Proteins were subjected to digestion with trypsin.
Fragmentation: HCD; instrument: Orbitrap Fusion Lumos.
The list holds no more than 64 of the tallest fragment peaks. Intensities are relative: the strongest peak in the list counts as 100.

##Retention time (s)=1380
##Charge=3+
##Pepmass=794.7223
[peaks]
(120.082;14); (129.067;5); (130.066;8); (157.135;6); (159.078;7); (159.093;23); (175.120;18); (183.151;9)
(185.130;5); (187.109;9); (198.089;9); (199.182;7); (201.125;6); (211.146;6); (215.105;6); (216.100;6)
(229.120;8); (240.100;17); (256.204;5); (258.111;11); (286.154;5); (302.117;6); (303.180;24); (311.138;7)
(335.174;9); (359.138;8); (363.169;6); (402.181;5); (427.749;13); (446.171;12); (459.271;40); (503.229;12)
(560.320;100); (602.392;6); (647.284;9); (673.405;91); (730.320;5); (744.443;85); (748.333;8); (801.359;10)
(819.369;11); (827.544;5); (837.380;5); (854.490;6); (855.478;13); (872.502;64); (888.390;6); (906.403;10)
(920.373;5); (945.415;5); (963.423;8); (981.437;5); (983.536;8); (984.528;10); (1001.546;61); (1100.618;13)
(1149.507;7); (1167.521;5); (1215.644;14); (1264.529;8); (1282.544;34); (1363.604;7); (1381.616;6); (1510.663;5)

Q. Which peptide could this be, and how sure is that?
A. GTGFGTGSTASGWDVEQALTK(+27.99)QR, 90%

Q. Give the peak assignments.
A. y4 at 560.32, y5 at 673.41, y6 at 744.44, y7 at 872.50, y8 at 1001.55, y3 at 459.27, b14 at 1282.54, y2 at 303.18, imm. W at 159.09, y1 at 175.12, int(EQ-H2O) at 240.10, y10 at 1215.64, imm. F at 120.08, y7-NH3 at 855.48, y9 at 1100.62, y7-H2O²⁺ at 427.75, b6-H2O at 503.23, int(SGWD) at 446.17, b10-H2O at 819.37, int(EQ) at 258.11, y8-NH3 at 984.53, b11-H2O at 906.40, a4 at 335.17, int(DV-CO) at 187.11, b3-H2O at 198.09, b8-H2O at 647.28, int(VE) at 229.12, b9-H2O at 748.33, b12-H2O at 963.42, int(GWD) at 359.14, y8-H2O at 983.54, b14-H2O at 1264.53, b13-H2O at 1149.51, b2 at 159.08, b15-H2O at 1363.60, b4 at 363.17, int(DV) at 215.11, b15 at 1381.62, int(AL-CO) at 157.14, int(WD) at 302.12, int(VE-CO) at 201.13, y7-H2O at 854.49, b3 at 216.10, int(AL) at 185.13, b5-H2O at 402.18, y2-NH3 at 286.15, b13 at 1167.52, b10 at 837.38, b16 at 1510.66, b12 at 981.44

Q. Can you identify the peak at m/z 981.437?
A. At m/z 981.437: b12, corresponding to the first 12 residues (GTGFGTGSTASG), charge 1+.